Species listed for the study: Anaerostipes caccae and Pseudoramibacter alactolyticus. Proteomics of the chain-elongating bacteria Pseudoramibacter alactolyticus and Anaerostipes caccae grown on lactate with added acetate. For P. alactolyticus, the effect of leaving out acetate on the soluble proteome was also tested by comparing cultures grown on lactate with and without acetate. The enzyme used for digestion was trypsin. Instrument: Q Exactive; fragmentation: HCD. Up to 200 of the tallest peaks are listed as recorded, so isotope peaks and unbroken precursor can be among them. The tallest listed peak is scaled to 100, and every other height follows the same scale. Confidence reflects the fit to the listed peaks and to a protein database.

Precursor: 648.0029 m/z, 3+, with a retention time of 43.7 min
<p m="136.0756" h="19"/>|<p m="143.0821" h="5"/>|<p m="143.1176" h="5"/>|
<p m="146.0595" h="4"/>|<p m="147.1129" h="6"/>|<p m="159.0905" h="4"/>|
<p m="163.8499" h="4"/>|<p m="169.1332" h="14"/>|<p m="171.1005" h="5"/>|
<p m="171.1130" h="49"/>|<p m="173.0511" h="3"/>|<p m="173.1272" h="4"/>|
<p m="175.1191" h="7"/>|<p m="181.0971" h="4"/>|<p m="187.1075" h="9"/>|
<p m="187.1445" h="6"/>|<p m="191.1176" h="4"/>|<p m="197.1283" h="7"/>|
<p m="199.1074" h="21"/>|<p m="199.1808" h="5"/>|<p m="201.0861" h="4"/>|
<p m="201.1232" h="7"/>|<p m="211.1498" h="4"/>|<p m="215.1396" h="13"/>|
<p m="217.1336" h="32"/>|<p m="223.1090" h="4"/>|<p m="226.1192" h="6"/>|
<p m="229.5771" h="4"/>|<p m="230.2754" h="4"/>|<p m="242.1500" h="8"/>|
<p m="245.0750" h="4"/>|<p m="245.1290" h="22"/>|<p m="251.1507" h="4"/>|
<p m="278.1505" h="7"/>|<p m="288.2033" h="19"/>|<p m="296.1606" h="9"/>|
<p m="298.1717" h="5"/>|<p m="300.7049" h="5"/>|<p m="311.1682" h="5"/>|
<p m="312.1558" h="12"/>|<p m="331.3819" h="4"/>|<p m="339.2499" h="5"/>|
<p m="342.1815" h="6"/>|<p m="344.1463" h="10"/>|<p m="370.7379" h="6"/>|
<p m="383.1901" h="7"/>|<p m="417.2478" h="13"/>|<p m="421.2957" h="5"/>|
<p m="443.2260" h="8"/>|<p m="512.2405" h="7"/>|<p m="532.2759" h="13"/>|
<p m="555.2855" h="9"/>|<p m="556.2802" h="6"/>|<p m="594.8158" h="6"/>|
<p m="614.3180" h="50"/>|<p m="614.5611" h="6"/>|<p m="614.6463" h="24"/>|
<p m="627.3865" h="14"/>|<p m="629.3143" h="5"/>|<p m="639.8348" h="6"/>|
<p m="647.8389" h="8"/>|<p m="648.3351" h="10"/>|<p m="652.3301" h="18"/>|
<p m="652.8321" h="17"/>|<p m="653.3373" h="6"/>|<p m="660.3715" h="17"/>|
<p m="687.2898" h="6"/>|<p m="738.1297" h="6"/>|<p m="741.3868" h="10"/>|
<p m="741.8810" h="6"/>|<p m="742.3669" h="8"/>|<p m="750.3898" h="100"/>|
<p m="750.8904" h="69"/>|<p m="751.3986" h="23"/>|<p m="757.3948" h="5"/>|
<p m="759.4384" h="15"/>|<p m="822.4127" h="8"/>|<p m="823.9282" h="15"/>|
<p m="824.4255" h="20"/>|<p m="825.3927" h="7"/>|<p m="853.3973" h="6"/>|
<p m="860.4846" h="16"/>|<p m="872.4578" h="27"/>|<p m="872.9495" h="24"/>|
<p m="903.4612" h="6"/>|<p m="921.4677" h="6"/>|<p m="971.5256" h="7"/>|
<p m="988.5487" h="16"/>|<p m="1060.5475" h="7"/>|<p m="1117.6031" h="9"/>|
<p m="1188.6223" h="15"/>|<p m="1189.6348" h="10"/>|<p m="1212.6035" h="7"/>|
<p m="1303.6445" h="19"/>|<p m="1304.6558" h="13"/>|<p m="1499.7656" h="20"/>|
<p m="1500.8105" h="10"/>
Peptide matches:
  TPPFPVDAEQTVKDELR, 0.99
Mods: none
Calculated monoisotopic mass: 1940.9844 Da
Precursor mass error: +1.3 ppm
Intensity explained: 68%
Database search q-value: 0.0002
Protein: Aspartate--tRNA ligase (aspS, B0MCR3)
Location: 116-132
Organism: Anaerostipes caccae
Precursor neutral mass: 1940.987 Da
Order taken from the database: P5-V6
Fragment matches: 750.3898 is y13++, 750.8904 is y13++ iso1, 614.3180 is y16+++, 171.1130 is a2, 217.1336 is int(PF-CO), 872.4578 is y15++, 751.3986 is y13++ iso2, 245.1290 is int(PF), 199.1074 is b2, 1499.7656 is y13, 824.4255 is y14++ iso1, 1303.6445 is y11, 288.2033 is y2, 652.3301 is y11++, 660.3715 is y5, 652.8321 is y11++ iso1, 860.4846 is y7, 988.5487 is y8, 1188.6223 is y10, 759.4384 is y6, 823.9282 is y14++, 169.1332 is int(PV-CO), 1304.6558 is y11 iso1, 532.2759 is y4, 417.2478 is y3, 312.1558 is int(PVD), 741.3868 is y13-H2O++, 1189.6348 is y10 iso1, 1117.6031 is y9, 296.1606 is b3, 443.2260 is b4, 278.1505 is b3-H2O, 197.1283 is int(PV), 175.1191 is y1, 971.5256 is y8-NH3, 201.1232 is int(TV), 383.1901 is int(PVDA), 594.8158 is y10++, 653.3373 is y11++ iso2, 342.1815 is int(PPF), 556.2802 is int(PFPVD), 245.0750 is int(DE), 173.1272 is int(TV-CO), 201.0861 is int(AE), 181.0971 is b2-H2O